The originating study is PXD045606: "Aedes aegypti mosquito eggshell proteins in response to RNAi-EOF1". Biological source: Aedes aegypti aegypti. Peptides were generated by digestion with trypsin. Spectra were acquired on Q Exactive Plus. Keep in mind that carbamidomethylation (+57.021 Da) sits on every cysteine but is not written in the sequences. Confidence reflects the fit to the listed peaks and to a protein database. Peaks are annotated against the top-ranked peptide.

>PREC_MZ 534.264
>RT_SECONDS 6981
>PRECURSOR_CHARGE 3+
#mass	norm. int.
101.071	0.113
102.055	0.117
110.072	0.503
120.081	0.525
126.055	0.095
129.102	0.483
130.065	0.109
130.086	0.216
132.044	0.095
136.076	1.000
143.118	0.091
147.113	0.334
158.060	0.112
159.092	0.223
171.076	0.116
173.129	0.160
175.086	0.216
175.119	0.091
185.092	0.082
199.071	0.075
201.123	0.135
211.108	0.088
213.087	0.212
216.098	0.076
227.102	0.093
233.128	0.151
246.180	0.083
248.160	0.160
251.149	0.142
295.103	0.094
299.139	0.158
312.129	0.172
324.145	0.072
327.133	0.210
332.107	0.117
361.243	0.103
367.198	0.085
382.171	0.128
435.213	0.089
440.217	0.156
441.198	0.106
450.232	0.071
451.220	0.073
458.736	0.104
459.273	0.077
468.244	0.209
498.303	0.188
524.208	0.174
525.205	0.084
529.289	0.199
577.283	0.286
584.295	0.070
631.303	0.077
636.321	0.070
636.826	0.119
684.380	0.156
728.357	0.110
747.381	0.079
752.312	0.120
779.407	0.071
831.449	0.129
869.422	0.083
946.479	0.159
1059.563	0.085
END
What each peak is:
y1: 147.113
y2: 248.160
y3: 361.243
y4: 498.303
y5: 684.380
y6: 831.449
y7: 946.479
y8: 1059.563
y10++: 636.321
b2: 216.098
y1-H2O: 129.102
y1-NH3: 130.086
b2-NH3: 199.071
b3-H2O: 312.129
b5-H2O: 524.208
b7-H2O: 752.312
a1: 101.071
internal-PDLD: 441.198
internal-FWHL: 584.295
imm H: 110.072
imm F: 120.081
imm W: 159.092
Putative IDs:
#1 QSNPDLDFWHLTK [very high, 99%]
Chemical formula: C73H105N19O22 | Calculated monoisotopic mass: 1599.7682 Da | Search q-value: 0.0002